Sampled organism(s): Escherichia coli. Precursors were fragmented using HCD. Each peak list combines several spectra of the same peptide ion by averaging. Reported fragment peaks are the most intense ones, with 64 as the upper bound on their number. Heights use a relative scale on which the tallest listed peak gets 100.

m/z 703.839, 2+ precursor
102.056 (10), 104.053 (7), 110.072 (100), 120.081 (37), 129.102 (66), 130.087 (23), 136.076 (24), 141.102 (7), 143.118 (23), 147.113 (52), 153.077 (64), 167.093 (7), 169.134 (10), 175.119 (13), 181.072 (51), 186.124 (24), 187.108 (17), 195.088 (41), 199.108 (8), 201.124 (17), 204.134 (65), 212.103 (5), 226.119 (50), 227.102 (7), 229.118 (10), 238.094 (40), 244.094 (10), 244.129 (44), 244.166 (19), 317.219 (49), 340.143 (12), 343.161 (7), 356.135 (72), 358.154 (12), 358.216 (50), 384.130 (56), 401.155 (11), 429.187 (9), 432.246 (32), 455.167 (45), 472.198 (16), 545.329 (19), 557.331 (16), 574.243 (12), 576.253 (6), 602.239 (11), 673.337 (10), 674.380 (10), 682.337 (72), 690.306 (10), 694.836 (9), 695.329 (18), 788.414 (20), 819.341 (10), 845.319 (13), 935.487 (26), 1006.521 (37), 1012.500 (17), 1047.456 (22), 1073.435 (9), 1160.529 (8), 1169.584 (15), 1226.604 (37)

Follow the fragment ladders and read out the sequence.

With a charge of 2+, the precursor at m/z 703.839 amounts to 1405.663 Da as a neutral molecule.

With water plus a proton (19.018) as the starting point, the y ladder from the C-terminus reads:
y1 147.113: +128.095 = K
y2 204.134: +57.021 = G
y3 317.219: +113.085 = L/I
y4 432.246: +115.027 = D
y5 545.329: +113.083 = L/I
y7 788.414: +243.085 = a gap (could be D + Q, or E + N, or G + W, in either order)
y8 935.487: +147.073 = F
y9 1006.521: +71.034 = A
y10 1169.584: +163.063 = Y
y11 1226.604: +57.020 = G
Step from the last y ion to MH+: 180.07 = H with the terminal +43.01

Stepping through the b ions from the N-terminus, beginning from a proton (1.007):
b1 181.072: +180.065 = H with the terminal +43.01
b2 238.094: +57.022 = G
b3 401.155: +163.061 = Y
b4 472.198: +71.043 = A

Result: (+43.01)-HGYAF[243.085 Da]LDLGK, incomplete where a mass is shown. Any L could be I.

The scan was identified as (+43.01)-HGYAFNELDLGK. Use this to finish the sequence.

NE weighs 243.086, for the gap of 243.085.
The peptide's calculated mass is 1405.663 Da.

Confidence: 0.99
Labelled peaks: 147.113 y1, 204.134 y2, 317.219 y3, 432.246 y4, 545.329 y5, 788.414 y7, 935.487 y8, 1006.521 y9, 1169.584 y10, 1226.604 y11, 181.072 b1, 238.094 b2, 401.155 b3, 472.198 b4, 129.102 y1-H2O, 130.087 y1-NH3, 186.124 y2-H2O, 187.108 y2-NH3, 358.154 b6-H2O++, 845.319 b7-NH3, 1073.435 b9-NH3, 153.077 a1, 694.836 p-H2O++, 695.329 p-NH3++, 201.124 internal-LD-CO, 229.118 internal-LD, 244.094 internal-NE, 102.056 E immonium, 110.072 H immonium, 120.081 F immonium, 136.076 Y immonium